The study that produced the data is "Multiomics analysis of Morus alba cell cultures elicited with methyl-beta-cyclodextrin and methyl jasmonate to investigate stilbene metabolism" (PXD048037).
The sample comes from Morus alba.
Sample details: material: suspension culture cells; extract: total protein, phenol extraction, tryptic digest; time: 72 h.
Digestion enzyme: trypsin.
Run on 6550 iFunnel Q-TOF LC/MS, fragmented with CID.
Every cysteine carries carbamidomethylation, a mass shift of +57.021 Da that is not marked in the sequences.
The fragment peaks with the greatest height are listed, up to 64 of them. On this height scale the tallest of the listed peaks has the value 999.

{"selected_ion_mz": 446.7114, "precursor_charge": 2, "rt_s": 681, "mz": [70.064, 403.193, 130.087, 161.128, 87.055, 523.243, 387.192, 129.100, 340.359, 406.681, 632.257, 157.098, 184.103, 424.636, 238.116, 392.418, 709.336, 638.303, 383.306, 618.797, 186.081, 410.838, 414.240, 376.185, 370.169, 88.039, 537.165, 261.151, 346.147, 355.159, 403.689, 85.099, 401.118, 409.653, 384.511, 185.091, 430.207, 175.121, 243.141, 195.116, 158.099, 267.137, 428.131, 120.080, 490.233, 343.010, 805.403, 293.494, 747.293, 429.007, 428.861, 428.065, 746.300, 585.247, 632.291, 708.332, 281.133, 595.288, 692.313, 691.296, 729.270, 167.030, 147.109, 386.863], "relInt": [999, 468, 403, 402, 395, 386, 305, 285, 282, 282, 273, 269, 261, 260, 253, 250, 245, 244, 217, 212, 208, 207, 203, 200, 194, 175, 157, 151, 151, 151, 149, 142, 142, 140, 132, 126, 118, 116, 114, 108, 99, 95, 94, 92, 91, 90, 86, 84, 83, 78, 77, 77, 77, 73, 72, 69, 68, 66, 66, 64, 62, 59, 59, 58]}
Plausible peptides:
1. SPNAFDNK (prob. 99%)
Formula: C38H57N11O14 | Mass error: -0.4 ppm | Intensity explained: 44% | Backbone bonds with an ion: 6 of 7 | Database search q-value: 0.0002
Fragment matches:
m/z 70.064: Imm-P
m/z 87.055: Imm-N
m/z 88.039: Imm-D
m/z 120.080: Imm-F
m/z 129.100: y1-H2O
m/z 130.087: y1-NH3
m/z 147.109: y1
m/z 157.098: a2
m/z 185.091: b2
m/z 243.141: y2-H2O
m/z 261.151: y2
m/z 346.147: y6-NH3++
m/z 370.169: b4
m/z 376.185: y3
m/z 403.193: y7++
m/z 430.207: int PNAF
m/z 523.243: y4
m/z 632.257: b6
m/z 691.296: y6-NH3
m/z 708.332: y6
m/z 729.270: b7-NH3
m/z 746.300: b7